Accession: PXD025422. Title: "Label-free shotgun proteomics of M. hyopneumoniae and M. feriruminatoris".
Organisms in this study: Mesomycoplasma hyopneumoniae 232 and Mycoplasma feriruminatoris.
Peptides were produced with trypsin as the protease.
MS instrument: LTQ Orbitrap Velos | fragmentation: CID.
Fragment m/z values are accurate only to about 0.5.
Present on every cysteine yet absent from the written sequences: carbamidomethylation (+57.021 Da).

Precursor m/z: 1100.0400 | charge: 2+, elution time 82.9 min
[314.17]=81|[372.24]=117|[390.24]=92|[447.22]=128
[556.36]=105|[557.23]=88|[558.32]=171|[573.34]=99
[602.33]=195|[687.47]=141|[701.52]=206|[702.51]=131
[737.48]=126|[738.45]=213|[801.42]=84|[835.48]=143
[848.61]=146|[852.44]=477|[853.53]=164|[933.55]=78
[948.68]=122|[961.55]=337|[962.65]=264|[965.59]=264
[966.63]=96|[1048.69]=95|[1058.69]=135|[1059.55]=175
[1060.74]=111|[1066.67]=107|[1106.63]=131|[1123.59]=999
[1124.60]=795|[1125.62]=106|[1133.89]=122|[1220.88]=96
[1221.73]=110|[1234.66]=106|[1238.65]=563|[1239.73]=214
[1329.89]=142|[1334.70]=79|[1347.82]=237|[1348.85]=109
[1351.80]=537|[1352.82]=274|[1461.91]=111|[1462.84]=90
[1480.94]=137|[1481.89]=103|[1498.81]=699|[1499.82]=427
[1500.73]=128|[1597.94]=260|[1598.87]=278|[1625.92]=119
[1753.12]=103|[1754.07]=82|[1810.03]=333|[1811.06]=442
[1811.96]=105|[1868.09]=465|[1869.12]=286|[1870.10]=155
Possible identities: {"KFNPDVFLDGTINYQDQGK": "firm"}
Molecular formula: C99H147N25O32
Theoretical neutral mass: 2198.0644 Da
Precursor error: +0.5 ppm
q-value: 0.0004
Organism: Mesomycoplasma hyopneumoniae
Fragment assignments: 447.22 is y(4) | 738.45 is y(6) | 852.44 is y(7) | 965.59 is y(8) | 1066.67 is y(9) | 1123.59 is y(10) | 1238.65 is y(11) | 1351.80 is y(12) | 1498.81 is y(13) | 1597.94 is y(14) | 1810.03 is y(16) | 390.24 is b(3) | 602.33 is b(5) | 701.52 is b(6) | 848.61 is b(7) | 961.55 is b(8) | 1234.66 is b(11) | 1347.82 is b(12) | 1461.91 is b(13) | 1753.12 is b(15) | 1868.09 is b(16) | 558.32 is y(5)-NH3 | 835.48 is y(7)-NH3 | 1106.63 is y(10)-NH3 | 1221.73 is y(11)-NH3 | 1334.70 is y(12)-NH3 | 372.24 is b(3)-H2O | 1058.69 is b(9)-H2O | 1059.55 is b(9)-NH3 | 933.55 is a(8) | 1048.69 is a(9) or y(9)-H2O | 853.53 is y(7) isotope | 962.65 is b(8) isotope | 966.63 is y(8) isotope | 1060.74 is b(9)-NH3 isotope | 1124.60 is y(10) isotope | 1239.73 is y(11) isotope | 1348.85 is b(12) isotope | 1352.82 is y(12) isotope | 1462.84 is b(13) isotope | 1499.82 is y(13) isotope | 1598.87 is y(14) isotope | 1754.07 is b(15) isotope | 1811.06 is y(16) isotope | 1869.12 is b(16) isotope